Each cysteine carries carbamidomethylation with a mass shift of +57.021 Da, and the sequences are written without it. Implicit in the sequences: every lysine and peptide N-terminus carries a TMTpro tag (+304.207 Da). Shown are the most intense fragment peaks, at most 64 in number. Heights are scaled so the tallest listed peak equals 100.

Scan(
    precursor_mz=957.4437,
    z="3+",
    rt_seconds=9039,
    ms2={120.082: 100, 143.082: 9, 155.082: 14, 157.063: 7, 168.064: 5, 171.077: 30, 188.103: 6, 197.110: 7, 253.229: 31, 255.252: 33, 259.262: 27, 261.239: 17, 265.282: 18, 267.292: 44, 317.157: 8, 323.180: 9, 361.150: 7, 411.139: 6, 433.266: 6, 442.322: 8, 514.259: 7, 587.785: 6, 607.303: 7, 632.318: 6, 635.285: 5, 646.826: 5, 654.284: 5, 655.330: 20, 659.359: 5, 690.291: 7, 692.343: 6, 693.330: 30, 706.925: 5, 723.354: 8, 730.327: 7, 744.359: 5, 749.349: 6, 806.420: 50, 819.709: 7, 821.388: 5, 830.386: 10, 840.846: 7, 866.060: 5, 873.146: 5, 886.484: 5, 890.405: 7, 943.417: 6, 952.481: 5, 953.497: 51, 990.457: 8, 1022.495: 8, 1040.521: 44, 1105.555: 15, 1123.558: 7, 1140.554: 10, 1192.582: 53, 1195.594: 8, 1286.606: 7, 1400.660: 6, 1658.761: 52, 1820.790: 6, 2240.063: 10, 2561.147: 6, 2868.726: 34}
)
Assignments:
- Imm-F, 120.082
- b4, 693.330
- b5, 806.420
- b6, 953.497
- b7-H2O, 1022.495
- b7, 1040.521
- b8-H2O, 1123.558
- b10, 1400.660
- b13, 1658.761
Putative IDs:
1. GSDELFSTCVSNGPFIMSSSTSAAN (confidence 90%)
PTMs: only the fixed ones; Calculated mass: 2869.3071 Da; Precursor error: +0.8 ppm; Matched intensity: 36%; Backbone bonds with an ion: 6 of 24; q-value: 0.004; Order not fixed by the main ion series: G1-E4, T8-V10, S11-G13, P14-N25

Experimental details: Organism of origin: Cricetulus griseus. Sample details: run type: fraction series; strain: CHO-K1 GS; material: cells; extract: tryptic peptides, high pH reversed-phase fraction; fraction: fraction 3. Digested with trypsin. Acquired on timsTOF Pro.